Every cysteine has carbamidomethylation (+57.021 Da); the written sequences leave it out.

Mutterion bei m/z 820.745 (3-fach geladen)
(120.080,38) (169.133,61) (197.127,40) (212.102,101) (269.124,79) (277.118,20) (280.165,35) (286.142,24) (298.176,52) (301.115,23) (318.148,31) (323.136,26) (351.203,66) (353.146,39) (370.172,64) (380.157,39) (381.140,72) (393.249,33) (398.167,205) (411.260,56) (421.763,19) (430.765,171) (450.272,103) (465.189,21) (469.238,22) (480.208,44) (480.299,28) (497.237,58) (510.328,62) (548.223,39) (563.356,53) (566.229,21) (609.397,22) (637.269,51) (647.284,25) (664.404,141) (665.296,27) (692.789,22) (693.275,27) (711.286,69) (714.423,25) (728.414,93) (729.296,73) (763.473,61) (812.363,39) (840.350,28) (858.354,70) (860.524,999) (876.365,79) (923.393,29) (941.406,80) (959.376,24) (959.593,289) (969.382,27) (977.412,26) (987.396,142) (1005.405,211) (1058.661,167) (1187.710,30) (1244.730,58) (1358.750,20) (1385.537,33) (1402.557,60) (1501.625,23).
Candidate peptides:
- LGM[Oxidation]M[Oxidation]TYFEPNGEVVPVTIVGFK: 99%
Modifications: oxidation on M3 and oxidation on M4
Calculated monoisotopic mass: 2459.2117 Da
Cleavages seen: 16 of 21
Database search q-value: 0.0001
Source protein: Large ribosomal subunit protein uL3c (KIW84_050024, A0A9D4WIS6)
Measured neutral mass: 2459.213 Da
Order not shown by the fragments: L1-M3, P9-N10, G20-K22
What each peak is:
(120.080,38)(immonium F) (169.133,61)(int(VP-28)) (197.127,40)(int(VP)) (212.102,101)(int(PN)) (269.124,79)(int(PNG)) (277.118,20)(int(FE)) (280.165,35)(int(PVT-18)) (286.142,24)(int(GEV)) (298.176,52)(int(PVT)) (301.115,23)(int(NGE)) (318.148,31)(b3) (323.136,26)(none) (351.203,66)(y3) (353.146,39)(none) (370.172,64)(none) (380.157,39)(none) (381.140,72)(none) (393.249,33)(none) (398.167,205)(int(EPNG)) (411.260,56)(int(PVTI)) (421.763,19)(y8-18(2+)) (430.765,171)(y8(2+)) (450.272,103)(y4) (465.189,21)(b4) (469.238,22)(none) (480.208,44)(none) (480.299,28)(y9(2+)) (497.237,58)(int(PNGEV)) (510.328,62)(int(PVTIV)) (548.223,39)(b5-18) (563.356,53)(y5) (566.229,21)(b5) (609.397,22)(none) (637.269,51)(none) (647.284,25)(none) (664.404,141)(y6) (665.296,27)(b6-64) (692.789,22)(none) (693.275,27)(none) (711.286,69)(b6-18) (714.423,25)(none) (728.414,93)(y14(2+)) (729.296,73)(b6) (763.473,61)(y7) (812.363,39)(b7-64) (840.350,28)(none) (858.354,70)(b7-18) (860.524,999)(y8) (876.365,79)(b7) (923.393,29)(none) (941.406,80)(b8-64) (959.376,24)(none) (959.593,289)(y9) (969.382,27)(none) (977.412,26)(a8) (987.396,142)(b8-18) (1005.405,211)(b8) (1058.661,167)(y10) (1187.710,30)(y11) (1244.730,58)(y12) (1358.750,20)(none) (1385.537,33)(b12-17) (1402.557,60)(b12) (1501.625,23)(b13).

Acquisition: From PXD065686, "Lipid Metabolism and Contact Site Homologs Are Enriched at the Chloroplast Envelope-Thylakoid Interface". Organism: Lathyrus oleraceus. Experimental condition: material: chloroplast membrane fraction; extract: sucrose gradient membrane fraction, in-gel tryptic digest. Peptides were produced with trypsin as the protease. Acquired on Orbitrap Eclipse.